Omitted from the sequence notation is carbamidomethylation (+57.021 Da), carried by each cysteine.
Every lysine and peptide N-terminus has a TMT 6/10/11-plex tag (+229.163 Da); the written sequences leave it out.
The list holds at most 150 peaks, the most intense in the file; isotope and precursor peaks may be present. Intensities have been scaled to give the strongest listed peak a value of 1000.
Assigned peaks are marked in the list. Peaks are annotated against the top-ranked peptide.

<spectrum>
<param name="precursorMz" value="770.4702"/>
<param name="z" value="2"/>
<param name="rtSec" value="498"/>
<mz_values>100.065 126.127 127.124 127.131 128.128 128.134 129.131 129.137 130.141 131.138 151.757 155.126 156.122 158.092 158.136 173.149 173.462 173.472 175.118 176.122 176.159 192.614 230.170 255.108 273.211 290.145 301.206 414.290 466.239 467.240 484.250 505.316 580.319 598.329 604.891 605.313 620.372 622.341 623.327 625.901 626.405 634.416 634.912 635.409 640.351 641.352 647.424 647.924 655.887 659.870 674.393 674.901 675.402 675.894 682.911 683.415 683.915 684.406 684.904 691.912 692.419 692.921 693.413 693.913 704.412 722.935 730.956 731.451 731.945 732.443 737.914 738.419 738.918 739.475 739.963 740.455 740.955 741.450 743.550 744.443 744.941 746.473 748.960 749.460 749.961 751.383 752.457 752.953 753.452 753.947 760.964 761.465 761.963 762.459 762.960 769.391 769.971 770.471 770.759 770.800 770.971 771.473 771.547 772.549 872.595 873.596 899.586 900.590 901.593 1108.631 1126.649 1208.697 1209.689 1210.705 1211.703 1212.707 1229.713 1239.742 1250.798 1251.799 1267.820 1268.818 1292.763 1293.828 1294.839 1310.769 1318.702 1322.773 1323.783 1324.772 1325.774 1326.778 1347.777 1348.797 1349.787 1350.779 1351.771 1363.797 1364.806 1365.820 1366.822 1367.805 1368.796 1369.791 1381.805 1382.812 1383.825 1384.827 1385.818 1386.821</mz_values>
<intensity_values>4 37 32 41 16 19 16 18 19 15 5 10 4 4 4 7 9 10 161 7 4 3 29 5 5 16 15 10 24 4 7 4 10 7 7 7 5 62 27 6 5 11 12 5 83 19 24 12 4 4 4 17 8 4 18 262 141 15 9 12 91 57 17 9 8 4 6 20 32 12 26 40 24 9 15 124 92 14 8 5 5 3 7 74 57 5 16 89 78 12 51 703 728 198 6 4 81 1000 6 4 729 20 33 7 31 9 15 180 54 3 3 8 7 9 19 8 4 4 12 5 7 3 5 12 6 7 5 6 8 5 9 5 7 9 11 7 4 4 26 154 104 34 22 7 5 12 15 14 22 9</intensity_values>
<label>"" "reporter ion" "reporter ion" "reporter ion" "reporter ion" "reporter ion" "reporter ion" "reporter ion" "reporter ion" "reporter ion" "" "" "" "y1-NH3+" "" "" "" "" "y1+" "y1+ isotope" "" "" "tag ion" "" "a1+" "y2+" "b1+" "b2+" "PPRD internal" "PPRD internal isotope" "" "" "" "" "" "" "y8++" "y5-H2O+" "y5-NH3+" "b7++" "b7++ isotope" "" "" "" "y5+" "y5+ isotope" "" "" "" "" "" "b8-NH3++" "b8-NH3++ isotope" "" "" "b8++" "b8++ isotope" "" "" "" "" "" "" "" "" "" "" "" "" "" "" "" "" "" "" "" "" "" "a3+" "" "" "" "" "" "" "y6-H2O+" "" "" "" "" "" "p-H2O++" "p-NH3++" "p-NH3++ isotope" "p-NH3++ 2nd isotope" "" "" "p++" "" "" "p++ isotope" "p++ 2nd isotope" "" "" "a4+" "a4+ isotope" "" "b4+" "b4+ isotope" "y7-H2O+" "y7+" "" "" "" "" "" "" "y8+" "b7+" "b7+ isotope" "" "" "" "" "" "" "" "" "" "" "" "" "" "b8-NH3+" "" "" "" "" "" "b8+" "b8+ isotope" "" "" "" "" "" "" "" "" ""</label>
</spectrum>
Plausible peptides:
1. ALKEPPRDR (confidence 98%)
Modified residues: only the fixed ones
Theoretical neutral mass: 1538.9299 Da
Precursor mass error: -2.6 ppm
Intensity explained: 75%
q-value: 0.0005
Source protein: 60S ribosomal protein L12-like protein (CTHT_0066380, G0SGH8)
Order taken from the database: K3-E4, P5-R7

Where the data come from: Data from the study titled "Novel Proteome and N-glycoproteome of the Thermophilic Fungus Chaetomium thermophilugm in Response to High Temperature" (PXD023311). Species: Thermochaetoides thermophila. Sample conditions: strain: CGMCC 3.17990; material: mycelium; medium: CCM medium; time: 3 days growth; temperature: 30, 50 and 55 °C mixed in one TMT set; fraction: 16. The digest was prepared with trypsin. Recorded with HCD fragmentation (instrument: Q Exactive Plus).